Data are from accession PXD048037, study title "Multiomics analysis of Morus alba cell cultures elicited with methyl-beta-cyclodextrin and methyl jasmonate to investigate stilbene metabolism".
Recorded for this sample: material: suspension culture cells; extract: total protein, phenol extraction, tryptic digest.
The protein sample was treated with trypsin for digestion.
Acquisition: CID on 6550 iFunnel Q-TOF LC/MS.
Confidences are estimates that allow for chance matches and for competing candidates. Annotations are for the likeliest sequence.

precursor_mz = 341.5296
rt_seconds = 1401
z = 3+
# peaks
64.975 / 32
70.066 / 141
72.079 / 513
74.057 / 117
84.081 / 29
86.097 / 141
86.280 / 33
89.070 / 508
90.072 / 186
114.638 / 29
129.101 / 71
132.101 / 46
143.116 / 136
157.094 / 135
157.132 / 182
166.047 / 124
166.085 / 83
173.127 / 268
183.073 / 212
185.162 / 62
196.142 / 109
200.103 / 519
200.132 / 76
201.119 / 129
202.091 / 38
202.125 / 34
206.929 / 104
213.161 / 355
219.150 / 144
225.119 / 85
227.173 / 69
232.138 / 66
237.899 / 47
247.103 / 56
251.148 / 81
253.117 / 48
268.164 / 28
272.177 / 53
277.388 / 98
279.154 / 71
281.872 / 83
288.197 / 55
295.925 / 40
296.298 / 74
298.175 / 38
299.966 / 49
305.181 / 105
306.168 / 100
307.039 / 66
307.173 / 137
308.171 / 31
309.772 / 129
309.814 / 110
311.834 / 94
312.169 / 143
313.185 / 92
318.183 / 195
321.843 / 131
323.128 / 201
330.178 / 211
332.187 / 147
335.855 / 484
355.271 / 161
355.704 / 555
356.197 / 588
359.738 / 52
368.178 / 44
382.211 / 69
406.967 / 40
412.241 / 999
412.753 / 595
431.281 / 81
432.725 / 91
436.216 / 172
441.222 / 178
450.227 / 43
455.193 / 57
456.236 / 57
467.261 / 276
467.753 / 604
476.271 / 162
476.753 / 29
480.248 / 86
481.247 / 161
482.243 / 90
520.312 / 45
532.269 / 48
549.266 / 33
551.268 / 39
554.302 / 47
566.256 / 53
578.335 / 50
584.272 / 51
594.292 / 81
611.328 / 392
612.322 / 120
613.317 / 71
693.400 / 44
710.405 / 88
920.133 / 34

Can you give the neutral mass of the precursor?
It is 1021.567 Da, since (m/z − 1.00728) × 3 gives that value.

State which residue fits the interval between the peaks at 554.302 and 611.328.
The gap is 57.026, which matches glycine (G), residue mass 57.021.

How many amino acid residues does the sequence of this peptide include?
Its length is 9 residues.

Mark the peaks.
y3 at 441.222; y4 at 554.302; y5 at 611.328; y5(2+) at 306.168; y6 at 710.405; y6(2+) at 355.704; y7(2+) at 412.241; y8(2+) at 476.271; b2 at 200.103; b3 at 313.185; y5-NH3 at 594.292; y8-H2O(2+) at 467.261; y8-NH3(2+) at 467.753; b2-NH3 at 183.073; precursor-NH3(3+) at 335.855; int GIH at 308.171; immonium V at 72.079; immonium L/I at 86.097

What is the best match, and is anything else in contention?
AQLVGIHER
Estimated confidence: secure
Alternatives: none found

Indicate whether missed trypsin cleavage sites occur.
No, none.

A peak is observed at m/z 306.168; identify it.
The m/z 306.168 peak is y5(2+), meaning the last 5 residues (GIHER), charge 2+.